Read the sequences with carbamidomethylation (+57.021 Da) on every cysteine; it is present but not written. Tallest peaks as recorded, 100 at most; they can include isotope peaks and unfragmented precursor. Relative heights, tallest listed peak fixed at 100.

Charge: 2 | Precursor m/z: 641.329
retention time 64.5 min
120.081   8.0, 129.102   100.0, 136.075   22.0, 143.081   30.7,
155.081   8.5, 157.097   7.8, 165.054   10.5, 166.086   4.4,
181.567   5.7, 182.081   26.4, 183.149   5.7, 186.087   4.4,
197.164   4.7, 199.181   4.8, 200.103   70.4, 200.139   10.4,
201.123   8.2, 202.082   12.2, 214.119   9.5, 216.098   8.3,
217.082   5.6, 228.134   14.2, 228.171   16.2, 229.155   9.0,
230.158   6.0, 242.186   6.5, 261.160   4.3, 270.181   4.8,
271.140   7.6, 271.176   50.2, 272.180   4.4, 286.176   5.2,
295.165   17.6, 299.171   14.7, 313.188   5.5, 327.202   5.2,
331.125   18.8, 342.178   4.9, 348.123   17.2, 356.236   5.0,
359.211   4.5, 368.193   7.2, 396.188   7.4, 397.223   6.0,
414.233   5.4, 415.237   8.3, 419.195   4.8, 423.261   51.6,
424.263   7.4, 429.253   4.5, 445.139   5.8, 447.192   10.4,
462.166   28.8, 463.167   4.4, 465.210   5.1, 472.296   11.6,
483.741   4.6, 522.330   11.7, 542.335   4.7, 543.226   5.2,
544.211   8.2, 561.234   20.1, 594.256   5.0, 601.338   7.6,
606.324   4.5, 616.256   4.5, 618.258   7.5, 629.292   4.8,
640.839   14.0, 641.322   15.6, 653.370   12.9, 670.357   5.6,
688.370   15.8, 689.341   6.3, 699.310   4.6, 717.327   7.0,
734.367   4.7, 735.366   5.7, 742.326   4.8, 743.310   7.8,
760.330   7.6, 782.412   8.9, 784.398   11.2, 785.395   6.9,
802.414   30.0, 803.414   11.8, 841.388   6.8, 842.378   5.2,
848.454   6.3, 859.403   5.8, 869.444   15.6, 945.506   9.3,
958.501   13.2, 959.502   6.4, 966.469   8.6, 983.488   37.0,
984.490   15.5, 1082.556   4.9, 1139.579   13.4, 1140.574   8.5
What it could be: {"AAGVNSEMVKLY": "99%"}
Mods: none; Elemental formula: C56H92N14O18S; Calculated monoisotopic mass: 1280.6435 Da; Order taken from the database: none
Ion assignments: 136.075 is imm. Y, 143.081 is b(2), 182.081 is y(1), 200.103 is b(3), 228.134 is int AGV, 271.140 is int GVN, 271.176 is a(4), 272.180 is a(4) 13C, 295.165 is y(2), 299.171 is b(4), 331.125 is int NSE, 342.178 is int AGVN, 348.123 is int SEM, 359.211 is int MVK, 396.188 is b(5)-NH3, 423.261 is y(3), 424.263 is y(3) 13C, 447.192 is int SEMV, 462.166 is int NSEM, 463.167 is int NSEM 13C, 472.296 is int MVKL, 522.330 is y(4), 629.292 is b(7), 653.370 is y(5), 742.326 is b(8)-H2O, 743.310 is b(8)-NH3, 760.330 is b(8), 782.412 is y(6), 841.388 is b(9)-H2O, 842.378 is b(9)-NH3, 859.403 is b(9), 869.444 is y(7), 966.469 is y(8)-NH3, 983.488 is y(8), 984.490 is y(8) 13C, 1082.556 is y(9), 1139.579 is y(10), 1140.574 is y(10) 13C

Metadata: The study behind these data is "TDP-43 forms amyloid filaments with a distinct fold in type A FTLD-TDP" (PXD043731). Species of origin: Homo sapiens. Enzymatic digestion was performed using chymotrypsin. The measurements used Orbitrap Eclipse as the mass spectrometer and HCD for fragmentation.